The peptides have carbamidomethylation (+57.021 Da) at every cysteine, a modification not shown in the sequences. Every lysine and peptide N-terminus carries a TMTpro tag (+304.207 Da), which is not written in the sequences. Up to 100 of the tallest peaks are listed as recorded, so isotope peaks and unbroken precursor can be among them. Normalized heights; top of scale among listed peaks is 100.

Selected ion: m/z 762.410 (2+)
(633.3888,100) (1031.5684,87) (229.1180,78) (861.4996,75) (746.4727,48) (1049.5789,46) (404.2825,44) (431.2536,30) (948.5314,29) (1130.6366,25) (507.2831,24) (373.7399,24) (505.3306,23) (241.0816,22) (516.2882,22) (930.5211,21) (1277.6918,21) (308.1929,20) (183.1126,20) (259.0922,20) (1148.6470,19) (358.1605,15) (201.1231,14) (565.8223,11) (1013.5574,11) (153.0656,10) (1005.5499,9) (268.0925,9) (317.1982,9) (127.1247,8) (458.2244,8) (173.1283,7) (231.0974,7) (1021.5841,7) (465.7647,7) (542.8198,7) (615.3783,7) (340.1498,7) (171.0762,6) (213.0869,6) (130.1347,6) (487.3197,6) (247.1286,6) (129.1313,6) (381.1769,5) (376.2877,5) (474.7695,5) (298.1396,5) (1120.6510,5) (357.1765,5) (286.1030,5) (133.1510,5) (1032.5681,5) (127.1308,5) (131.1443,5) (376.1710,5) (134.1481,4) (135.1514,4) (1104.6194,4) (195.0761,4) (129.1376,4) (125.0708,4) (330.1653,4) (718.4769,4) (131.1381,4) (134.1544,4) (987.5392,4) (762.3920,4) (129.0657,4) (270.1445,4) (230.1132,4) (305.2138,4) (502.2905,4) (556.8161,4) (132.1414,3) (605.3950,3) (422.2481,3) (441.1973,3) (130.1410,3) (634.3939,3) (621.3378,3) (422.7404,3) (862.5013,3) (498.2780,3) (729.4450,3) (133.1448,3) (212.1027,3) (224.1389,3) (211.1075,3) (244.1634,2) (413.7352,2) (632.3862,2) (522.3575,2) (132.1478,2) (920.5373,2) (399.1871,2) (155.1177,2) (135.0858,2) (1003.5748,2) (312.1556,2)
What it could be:
#1 VTQLDSTVEEV - 99%
Modifications: only the fixed ones; Molecular formula: C59[13C]7H111N13[15N]2O25; Monoisotopic mass: 1522.8051 Da; Bond coverage: 9 of 10; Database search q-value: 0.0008; Protein match: Actin-binding protein WASF3 (Wasf3, Q8VHI6); Protein positions: 80-90; Peptide ends: one end was not made by the enzyme
Matched peaks: 633.39 = b3+, 1031.57 = b7-H2O+, 229.12 = y2-H2O+, 861.50 = b5+, 746.47 = b4+, 1049.58 = b7+, 404.28 = b1+, 948.53 = b6+, 1130.64 = b8-H2O+, 505.33 = b2+, 241.08 = internal EE-H2O, 930.52 = b6-H2O+, 1277.69 = b9+, 183.11 = internal TV-H2O, 259.09 = internal EE, 1148.65 = b8+, 358.16 = y3-H2O+, 201.12 = internal TV, 127.12 = reporter, 458.22 = internal TQLD, 173.13 = internal TV-CO, 231.10 = internal EE-CO, 1021.58 = a7+, 615.38 = b3-H2O+, 130.13 = reporter, 487.32 = b2-H2O+, 247.13 = y2+, 129.13 = reporter, 376.29 = a1+, 1120.65 = a8+, 357.18 = internal QLD, 133.15 = reporter, 1032.57 = b7-H2O+ iso1, 127.13 = reporter, 131.14 = reporter, 376.17 = y3+, 134.15 = reporter, 135.15 = reporter, 129.14 = reporter, 330.17 = internal TVE, 718.48 = a4+, 131.14 = reporter, 134.15 = reporter, 230.11 = internal TQ, 305.21 = intact tag, 132.14 = reporter, 605.40 = a3+, 130.14 = reporter, 634.39 = b3+ iso1, 862.50 = b5+ iso1, 729.45 = b4-NH3+, 133.14 = reporter, 212.10 = internal TQ-H2O, 132.15 = reporter, 920.54 = a6+, 312.16 = internal TVE-H2O

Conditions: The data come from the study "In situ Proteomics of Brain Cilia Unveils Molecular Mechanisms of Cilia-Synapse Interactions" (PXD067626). Origin (species): Mus musculus. Sample details: extract: streptavidin-enriched biotinylated proteins; fraction: fraction 1. The sample was digested using trypsin. Peptide fragmentation: HCD.